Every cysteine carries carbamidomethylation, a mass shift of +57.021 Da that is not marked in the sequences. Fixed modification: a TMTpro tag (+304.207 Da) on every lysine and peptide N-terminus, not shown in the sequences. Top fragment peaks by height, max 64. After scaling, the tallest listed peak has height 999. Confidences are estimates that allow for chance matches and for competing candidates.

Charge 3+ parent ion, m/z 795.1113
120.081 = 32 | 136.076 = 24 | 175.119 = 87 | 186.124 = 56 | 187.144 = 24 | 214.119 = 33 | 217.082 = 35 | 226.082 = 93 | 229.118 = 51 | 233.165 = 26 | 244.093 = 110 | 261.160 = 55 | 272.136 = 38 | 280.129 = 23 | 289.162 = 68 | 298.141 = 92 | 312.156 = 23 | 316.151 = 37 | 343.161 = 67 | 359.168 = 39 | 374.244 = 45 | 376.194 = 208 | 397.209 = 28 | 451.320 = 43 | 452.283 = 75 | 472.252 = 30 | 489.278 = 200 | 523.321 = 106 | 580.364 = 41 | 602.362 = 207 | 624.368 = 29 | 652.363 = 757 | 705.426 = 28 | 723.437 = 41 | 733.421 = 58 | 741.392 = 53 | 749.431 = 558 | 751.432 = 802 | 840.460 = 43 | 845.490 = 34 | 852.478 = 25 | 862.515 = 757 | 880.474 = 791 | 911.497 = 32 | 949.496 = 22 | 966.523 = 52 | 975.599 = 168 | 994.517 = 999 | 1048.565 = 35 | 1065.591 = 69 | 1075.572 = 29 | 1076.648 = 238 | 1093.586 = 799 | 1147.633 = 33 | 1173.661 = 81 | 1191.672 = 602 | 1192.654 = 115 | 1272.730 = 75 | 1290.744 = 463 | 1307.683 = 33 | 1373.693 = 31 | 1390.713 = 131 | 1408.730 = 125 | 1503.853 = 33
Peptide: FAEVENVVDTILFLLSNR (99%)
Calculated mass: 2382.3120 Da | Precursor error: +0.0 ppm | Share of listed intensity explained: 95% | Cleavages seen: 17 of 17 | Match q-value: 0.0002 | Source protein: L-xylulose reductase (Dcxr, Q920P0) | Order not shown by the fragments: none
Matched peaks: imm F at 120.081, y1 at 175.119, internal NV-CO at 186.124, internal NV at 214.119, internal DT at 217.082, internal EN-H2O at 226.082, internal EV at 229.118, internal LF-CO at 233.165, internal EN at 244.093, internal LF at 261.160, y2-NH3 at 272.136, y2 at 289.162, internal VDT-H2O at 298.141, internal VDT at 316.151, internal VEN at 343.161, y3-NH3 at 359.168, internal ILF at 374.244, y3 at 376.194, b1 at 452.283, y4-NH3 at 472.252, y4 at 489.278, b2 at 523.321, y5 at 602.362, a3 at 624.368, b3 at 652.363, a4 at 723.437, b4-H2O at 733.421, y6 at 749.431, b4 at 751.432, y7-NH3 at 845.490, a5 at 852.478, y7 at 862.515, b5 at 880.474, y17++ at 966.523, y8 at 975.599, b6 at 994.517, a7 at 1065.591, b7-H2O at 1075.572, y9 at 1076.648, b7 at 1093.586, y10-H2O at 1173.661, y10 at 1191.672, b8 at 1192.654, y11-H2O at 1272.730, y11 at 1290.744, b9 at 1307.683, b10-H2O at 1390.713, b10 at 1408.730, y13 at 1503.853

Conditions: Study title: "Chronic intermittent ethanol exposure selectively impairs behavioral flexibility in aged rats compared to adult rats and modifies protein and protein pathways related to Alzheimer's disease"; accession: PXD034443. The sample material stems from Rattus norvegicus. The sample: material: hippocampus; time: young adult (8 weeks old at start); tmt mix: ethanol gavage and water gavage rats; fraction: 2. Protease for the digest: trypsin. Instrument = Q Exactive HF.